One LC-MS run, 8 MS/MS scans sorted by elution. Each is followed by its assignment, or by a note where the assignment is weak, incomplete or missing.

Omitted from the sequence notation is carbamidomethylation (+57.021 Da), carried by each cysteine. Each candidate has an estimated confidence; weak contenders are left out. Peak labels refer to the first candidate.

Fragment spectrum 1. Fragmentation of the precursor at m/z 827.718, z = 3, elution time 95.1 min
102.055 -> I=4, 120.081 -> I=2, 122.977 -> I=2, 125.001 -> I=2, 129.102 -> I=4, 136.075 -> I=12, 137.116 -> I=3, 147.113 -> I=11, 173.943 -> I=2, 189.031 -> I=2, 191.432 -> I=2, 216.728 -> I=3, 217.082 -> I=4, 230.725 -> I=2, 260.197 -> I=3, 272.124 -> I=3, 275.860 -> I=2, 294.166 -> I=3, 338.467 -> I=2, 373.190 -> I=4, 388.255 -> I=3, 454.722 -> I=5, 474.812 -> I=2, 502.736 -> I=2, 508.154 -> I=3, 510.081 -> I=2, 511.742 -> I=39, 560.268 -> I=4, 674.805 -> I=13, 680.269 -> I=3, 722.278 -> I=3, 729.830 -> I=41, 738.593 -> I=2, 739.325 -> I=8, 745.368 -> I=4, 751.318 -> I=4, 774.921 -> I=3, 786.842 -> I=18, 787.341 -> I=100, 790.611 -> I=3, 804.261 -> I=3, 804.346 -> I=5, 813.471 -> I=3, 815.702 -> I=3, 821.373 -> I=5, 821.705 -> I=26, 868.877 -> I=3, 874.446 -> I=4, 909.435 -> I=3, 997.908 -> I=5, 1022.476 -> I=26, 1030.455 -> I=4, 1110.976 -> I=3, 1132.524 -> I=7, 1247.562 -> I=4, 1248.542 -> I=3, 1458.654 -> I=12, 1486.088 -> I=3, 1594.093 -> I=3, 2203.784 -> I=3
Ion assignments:
147.113 y1
260.197 y2
388.255 y3
874.446 y7
1132.524 y9
1247.562 y10
1458.654 y12
729.830 y12 2+
294.166 b2
745.368 b6
373.190 b6 2+
454.722 b7 2+
1022.476 b8
511.742 b8 2+
560.268 b9 2+
674.805 b11 2+
739.325 b12 2+
1110.976 b18 2+
129.102 y1-H2O
502.736 b8-H2O 2+
821.373 precursor-H2O 3+
821.705 precursor-NH3 3+
102.055 imm(E)
136.075 imm(Y)
Peptide call: HRQPPEYNPNDEEEEEVQLK at M+1, 90%
Formula: C105H158N30O40 | Theoretical neutral mass: 2479.1252 Da | Protein match: Histone-lysine N-methyltransferase 2A (KMT2A, Q03164) | Position in protein: 3785-3804

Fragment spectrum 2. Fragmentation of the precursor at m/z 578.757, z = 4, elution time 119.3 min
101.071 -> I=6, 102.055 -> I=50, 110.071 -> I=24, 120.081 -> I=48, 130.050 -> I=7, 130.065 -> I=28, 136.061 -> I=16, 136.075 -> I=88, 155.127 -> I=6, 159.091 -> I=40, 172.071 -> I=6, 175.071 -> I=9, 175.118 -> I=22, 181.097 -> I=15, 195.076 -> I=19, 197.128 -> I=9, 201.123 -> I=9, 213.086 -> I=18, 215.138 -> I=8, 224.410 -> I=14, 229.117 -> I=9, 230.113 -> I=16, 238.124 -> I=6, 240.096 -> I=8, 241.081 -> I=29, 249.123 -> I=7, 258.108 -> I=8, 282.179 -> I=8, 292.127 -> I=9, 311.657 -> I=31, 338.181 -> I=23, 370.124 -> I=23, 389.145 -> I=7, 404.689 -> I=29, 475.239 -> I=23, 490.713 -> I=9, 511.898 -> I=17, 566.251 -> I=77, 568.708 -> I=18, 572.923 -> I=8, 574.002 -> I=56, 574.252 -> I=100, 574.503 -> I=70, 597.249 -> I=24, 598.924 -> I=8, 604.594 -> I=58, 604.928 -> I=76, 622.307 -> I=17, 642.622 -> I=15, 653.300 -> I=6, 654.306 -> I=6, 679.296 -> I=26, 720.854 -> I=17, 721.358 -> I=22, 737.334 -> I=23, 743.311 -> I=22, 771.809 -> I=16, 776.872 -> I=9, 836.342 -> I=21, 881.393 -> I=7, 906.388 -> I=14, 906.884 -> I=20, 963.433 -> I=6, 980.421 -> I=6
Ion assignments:
175.118 y1
338.181 y2
475.239 y3
238.124 y3 2+
622.307 y4
311.657 y4 2+
737.334 y5
404.689 y6 2+
980.421 y8
490.713 y8 2+
511.898 y14 3+
566.251 y15 3+
906.388 y16 2+
604.594 y16 3+
258.108 b2
240.096 b2-H2O
241.081 b2-NH3
370.124 b3-NH3
597.249 b5-H2O
743.311 b14-H2O 2+
836.342 b16-H2O 2+
101.071 a1
230.113 a2
574.002 precursor-H2O 4+
574.252 precursor-NH3 4+
201.123 int ID-CO
213.086 int PD
229.117 int ID
102.055 imm(E)
110.071 imm(H)
120.081 imm(F)
136.075 imm(Y)
574.503 precursor-NH3 4+ iso1
604.928 y16 3+ iso1
906.884 y16 2+ iso1
Peptide call: QEEIDYRPDGGAGDADFHYR at M+1, 90%
Formula: C99H139N29O36 | Theoretical neutral mass: 2309.9938 Da | Protein match: Chloride channel CLIC-like protein 1 (CLCC1, Q96S66) | Position in protein: 382-401

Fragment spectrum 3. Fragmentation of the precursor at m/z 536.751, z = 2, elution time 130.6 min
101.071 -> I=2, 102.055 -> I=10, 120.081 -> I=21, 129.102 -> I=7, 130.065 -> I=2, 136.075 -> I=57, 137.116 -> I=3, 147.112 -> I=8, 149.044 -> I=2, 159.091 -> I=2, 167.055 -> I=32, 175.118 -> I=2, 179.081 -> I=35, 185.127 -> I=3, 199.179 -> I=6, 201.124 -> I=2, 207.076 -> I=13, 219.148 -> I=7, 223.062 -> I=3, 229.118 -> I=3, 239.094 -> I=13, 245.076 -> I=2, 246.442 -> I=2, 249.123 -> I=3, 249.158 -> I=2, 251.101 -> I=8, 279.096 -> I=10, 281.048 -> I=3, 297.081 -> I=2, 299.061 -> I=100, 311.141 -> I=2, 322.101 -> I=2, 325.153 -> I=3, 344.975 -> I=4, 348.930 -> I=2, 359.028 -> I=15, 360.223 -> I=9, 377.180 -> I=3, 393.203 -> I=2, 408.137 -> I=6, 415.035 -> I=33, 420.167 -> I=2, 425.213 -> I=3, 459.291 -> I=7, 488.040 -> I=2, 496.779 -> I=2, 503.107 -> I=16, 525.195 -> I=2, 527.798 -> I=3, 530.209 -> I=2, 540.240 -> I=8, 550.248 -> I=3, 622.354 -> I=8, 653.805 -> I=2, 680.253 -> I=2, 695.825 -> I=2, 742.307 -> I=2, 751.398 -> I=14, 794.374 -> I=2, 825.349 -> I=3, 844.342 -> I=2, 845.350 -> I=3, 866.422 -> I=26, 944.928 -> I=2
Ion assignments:
147.112 y1
360.223 y3
459.291 y4
622.354 y5
751.398 y6
866.422 y7
207.076 b1
322.101 b2
129.102 y1-H2O
179.081 a1
377.180 int YVN
408.137 int DEY
102.055 imm(E)
136.075 imm(Y)
Peptide call: [Carbamyl]-YDEYVNVK, 99%
Formula: C48H69N11O17 | Theoretical neutral mass: 1071.4873 Da | Protein match: Programmed cell death 6-interacting protein (PDCD6IP, Q8WUM4) | Position in protein: 291-298

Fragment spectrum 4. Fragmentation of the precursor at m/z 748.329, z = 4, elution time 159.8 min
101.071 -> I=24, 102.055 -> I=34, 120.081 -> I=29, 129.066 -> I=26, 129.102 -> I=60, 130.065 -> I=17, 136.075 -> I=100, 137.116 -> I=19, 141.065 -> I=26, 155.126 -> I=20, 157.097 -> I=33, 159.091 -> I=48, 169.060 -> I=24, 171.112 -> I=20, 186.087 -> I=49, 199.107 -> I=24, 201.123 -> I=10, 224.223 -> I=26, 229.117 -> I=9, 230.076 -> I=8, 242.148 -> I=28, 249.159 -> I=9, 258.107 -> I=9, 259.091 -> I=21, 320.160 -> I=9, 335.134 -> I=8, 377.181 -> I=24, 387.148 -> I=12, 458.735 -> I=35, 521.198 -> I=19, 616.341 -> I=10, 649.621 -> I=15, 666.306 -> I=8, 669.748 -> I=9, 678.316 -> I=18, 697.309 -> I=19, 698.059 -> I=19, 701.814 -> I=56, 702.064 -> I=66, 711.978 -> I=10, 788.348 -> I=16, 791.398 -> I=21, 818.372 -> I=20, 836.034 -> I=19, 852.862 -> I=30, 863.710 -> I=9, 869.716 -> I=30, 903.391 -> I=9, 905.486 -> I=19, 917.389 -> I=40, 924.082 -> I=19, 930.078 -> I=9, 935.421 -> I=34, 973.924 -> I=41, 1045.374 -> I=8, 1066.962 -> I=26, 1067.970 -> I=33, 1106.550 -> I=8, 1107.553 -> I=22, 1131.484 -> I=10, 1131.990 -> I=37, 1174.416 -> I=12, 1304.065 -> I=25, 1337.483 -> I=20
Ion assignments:
616.341 y5
458.735 y7 2+
666.306 y10 2+
788.348 y12 2+
852.862 y13 2+
917.389 y14 2+
973.924 y15 2+
649.621 y15 3+
1066.962 y16 2+
1131.484 y17 2+
935.421 y23 3+
701.814 y23 4+
186.087 b2
169.060 b2-NH3
101.071 imm(Q)
102.055 imm(E)
136.075 imm(Y)
159.091 imm(W)
702.064 y23 4+ iso1
1131.990 y17 2+ iso1
Peptide call: ANPTTGSVEWLEEDEHYDYHQEIAR at M+1, 80% or AN[Deamidated]PTTGSVEWLEEDEHYDYHQEIAR, 10%
Protein match: Protein arginine N-methyltransferase 7 (PRMT7, Q9NVM4) | Position in protein: 8-32

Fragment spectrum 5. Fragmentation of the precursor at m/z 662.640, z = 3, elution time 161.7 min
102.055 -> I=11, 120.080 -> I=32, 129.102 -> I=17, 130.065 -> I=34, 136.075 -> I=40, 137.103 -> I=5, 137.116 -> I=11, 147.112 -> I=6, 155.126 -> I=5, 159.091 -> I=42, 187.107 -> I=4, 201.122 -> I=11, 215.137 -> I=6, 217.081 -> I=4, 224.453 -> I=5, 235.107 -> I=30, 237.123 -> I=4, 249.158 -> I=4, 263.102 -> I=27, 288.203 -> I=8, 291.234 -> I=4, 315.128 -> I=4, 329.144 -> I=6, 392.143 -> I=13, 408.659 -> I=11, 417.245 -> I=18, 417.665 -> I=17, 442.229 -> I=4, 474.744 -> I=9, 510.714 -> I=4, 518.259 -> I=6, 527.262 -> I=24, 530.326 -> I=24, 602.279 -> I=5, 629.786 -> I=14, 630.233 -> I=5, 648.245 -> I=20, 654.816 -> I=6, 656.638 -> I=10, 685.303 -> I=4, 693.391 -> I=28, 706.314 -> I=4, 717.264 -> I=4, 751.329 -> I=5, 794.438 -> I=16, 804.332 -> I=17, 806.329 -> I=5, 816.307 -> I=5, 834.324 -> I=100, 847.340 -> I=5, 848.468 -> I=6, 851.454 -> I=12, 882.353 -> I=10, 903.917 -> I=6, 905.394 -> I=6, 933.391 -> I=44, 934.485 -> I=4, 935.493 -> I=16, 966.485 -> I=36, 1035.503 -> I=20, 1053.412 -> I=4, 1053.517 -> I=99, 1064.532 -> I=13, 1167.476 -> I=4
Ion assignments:
288.203 y2
417.245 y3
530.326 y4
693.391 y5
794.438 y6
851.454 y7
966.485 y8
1053.517 y9
527.262 y9 2+
648.245 b6
834.324 b7
417.665 b7 2+
933.391 b8
510.714 b9 2+
474.744 y8-H2O 2+
1035.503 y9-H2O
518.259 y9-H2O 2+
630.233 b6-H2O
816.307 b7-H2O
408.659 b7-H2O 2+
806.329 a7
905.394 a8
656.638 precursor-H2O 3+
187.107 int VS
102.055 imm(E)
136.075 imm(Y)
159.091 imm(W)
Peptide call: KSDDDSWVSN[Deamidated]GTYLELR, 99%
Formula: C85H128N22O33 | Theoretical neutral mass: 1984.9014 Da | Protein match: Oxysterol-binding protein-related protein 3 (OSBPL3, Q9H4L5) | Position in protein: 857-873

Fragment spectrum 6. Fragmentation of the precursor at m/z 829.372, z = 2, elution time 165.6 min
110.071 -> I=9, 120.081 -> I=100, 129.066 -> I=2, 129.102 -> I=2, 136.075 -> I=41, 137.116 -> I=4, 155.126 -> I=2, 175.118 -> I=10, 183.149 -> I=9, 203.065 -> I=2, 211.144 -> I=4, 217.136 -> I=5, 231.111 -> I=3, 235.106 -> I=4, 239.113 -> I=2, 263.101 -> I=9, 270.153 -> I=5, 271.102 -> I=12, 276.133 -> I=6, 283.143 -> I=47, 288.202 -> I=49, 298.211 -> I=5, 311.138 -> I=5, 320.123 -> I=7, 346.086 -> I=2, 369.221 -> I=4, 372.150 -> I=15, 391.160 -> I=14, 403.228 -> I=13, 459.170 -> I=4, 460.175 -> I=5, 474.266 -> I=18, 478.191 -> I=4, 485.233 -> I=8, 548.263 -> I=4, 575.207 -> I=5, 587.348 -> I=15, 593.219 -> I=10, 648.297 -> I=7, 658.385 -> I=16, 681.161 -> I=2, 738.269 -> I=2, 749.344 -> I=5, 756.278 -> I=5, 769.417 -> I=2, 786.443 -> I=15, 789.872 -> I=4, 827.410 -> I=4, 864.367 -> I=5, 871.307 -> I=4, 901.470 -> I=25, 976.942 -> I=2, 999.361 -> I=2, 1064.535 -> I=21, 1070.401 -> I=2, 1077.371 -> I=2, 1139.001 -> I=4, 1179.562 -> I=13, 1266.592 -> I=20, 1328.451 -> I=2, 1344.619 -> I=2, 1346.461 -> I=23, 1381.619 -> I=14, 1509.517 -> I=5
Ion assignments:
175.118 y1
288.202 y2
403.228 y3
474.266 y4
587.348 y5
658.385 y6
786.443 y7
901.470 y8
1064.535 y9
1179.562 y10
1266.592 y11
1381.619 y12
129.066 b2
276.133 b3
391.160 b4
478.191 b5
593.219 b6
756.278 b7
871.307 b8
999.361 b9
1070.401 b10
769.417 y7-NH3
575.207 b6-H2O
738.269 b7-H2O
203.065 int DS
235.106 int FD-CO
263.101 int FD
320.123 int GFD
120.081 imm(F)
136.075 imm(Y)
Peptide call: AGFDSDYDQALADIR at M+1, 90%
Formula: C71H105N19O27 | Theoretical neutral mass: 1655.7427 Da | Protein match: DNA mismatch repair protein Msh6 (MSH6, P52701) | Position in protein: 931-945

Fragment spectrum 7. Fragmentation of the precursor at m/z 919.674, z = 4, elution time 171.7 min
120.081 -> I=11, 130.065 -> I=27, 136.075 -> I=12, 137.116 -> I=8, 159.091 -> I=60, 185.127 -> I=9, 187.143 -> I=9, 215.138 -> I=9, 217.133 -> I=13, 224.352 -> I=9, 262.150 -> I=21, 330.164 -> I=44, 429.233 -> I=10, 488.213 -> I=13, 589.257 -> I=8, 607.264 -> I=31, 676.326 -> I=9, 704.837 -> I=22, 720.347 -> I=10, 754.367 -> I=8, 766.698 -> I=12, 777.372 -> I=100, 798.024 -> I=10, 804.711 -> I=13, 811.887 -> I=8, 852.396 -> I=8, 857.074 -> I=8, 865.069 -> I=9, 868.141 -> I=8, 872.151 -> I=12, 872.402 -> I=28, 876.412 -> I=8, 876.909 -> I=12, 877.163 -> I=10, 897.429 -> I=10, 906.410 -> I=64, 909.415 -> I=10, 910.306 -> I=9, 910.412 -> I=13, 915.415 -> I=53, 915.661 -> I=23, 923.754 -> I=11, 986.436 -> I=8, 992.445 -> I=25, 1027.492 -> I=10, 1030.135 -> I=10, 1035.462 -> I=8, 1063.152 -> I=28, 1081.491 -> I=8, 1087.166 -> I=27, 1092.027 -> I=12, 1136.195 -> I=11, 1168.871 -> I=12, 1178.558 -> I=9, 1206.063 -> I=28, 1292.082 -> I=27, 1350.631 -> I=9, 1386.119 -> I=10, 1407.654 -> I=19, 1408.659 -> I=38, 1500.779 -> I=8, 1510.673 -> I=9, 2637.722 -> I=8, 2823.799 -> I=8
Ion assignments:
262.150 y2
607.264 y5
720.347 y6
777.372 y7
906.410 y8
1063.152 y28 3+
876.412 y31 4+
488.213 b5
589.257 b6
1292.082 b24 2+
923.754 b25 3+
120.081 imm(F)
159.091 imm(W)
Peptide call: GDPFATLSARPSTQPRPDSWGEDNWEGLETDSR at M+1, 90%
Formula: C157H232N46O57 | Theoretical neutral mass: 3673.6669 Da | Protein match: N-terminal kinase-like protein (SCYL1, Q96KG9) | Position in protein: 736-768

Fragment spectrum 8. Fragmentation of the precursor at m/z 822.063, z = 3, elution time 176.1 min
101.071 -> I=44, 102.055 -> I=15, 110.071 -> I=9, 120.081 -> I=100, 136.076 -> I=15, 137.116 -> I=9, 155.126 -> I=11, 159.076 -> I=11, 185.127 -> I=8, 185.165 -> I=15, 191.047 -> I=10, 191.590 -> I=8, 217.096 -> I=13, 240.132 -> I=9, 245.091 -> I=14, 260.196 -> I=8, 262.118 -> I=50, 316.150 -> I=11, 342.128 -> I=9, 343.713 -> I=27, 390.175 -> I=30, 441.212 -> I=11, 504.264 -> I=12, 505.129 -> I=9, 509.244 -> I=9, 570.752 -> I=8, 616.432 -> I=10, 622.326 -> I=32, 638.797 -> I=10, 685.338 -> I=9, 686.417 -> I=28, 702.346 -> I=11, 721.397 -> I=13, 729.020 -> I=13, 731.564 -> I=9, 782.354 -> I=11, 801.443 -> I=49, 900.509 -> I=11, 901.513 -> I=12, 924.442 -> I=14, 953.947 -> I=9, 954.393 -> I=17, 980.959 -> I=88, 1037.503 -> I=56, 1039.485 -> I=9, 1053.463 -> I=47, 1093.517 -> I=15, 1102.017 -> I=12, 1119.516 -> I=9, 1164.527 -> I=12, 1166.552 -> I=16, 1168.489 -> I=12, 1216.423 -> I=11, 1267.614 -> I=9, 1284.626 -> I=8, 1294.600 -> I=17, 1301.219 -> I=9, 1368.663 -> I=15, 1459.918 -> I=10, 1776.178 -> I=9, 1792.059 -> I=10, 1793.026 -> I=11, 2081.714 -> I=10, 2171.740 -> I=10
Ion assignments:
260.196 y2
504.264 y4
782.354 y6
954.393 y8
1053.463 y9
1166.552 y10
980.959 y17 2+
1037.503 y18 2+
262.118 b2
390.175 b3
245.091 b2-NH3
316.150 int DVT
101.071 imm(Q)
102.055 imm(E)
110.071 imm(H)
120.081 imm(F)
136.076 imm(Y)
Peptide call: FNQLNEDVTHVIVGDYDDELK at M+1, 90%
Formula: C108H163N27O39 | Theoretical neutral mass: 2462.1601 Da | Protein match: DNA topoisomerase 2-binding protein 1 (TOPBP1, Q92547) | Position in protein: 389-409

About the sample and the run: The sample was sourced from Homo sapiens. Sample details: material: cells; strain: 143B.TK- and its rho0 derivative (mixed); method: SILAC labelling, Q Exactive; silac mix: rho0 cells versus parental 143B.TK- cells; fraction: pH 3. Peptides were produced with trypsin as the protease. Ions fragmented via HCD.